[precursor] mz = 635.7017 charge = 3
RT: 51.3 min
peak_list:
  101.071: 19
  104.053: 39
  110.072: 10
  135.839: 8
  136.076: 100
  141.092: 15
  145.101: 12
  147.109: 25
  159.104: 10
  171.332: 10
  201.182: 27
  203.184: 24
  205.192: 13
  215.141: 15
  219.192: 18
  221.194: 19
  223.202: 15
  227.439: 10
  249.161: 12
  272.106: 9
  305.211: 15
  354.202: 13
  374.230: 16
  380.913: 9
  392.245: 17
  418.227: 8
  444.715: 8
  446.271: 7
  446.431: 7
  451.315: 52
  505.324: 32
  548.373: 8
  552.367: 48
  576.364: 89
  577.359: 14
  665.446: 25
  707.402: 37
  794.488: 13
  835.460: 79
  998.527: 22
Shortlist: {"(itraq8)-SIAMQYLELTK(itraq8)": "99%"}
Monoisotopic mass: 1904.0902 Da; Error: -3.7 ppm; Bonds covered: 10 of 10; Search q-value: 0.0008; Neutral mass: 1904.083 Da
Ion assignments: immonium Q 101.071 | immonium M 104.053 | immonium Y 136.076 | intact tag 305.211 | b1 392.245 | y1 451.315 | b2 505.324 | a3 548.373 | y2 552.367 | b3 576.364 | y3 665.446 | b4 707.402 | y4 794.488 | b5 835.460 | b6 998.527

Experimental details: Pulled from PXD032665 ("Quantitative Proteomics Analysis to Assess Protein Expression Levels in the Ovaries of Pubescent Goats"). Derived from Capra hircus. The sample: strain: Anhui white goat; material: ovary; itraq mix: prepubertal and pubertal ovaries. Proteolysis: trypsin. Measured on Q Exactive HF.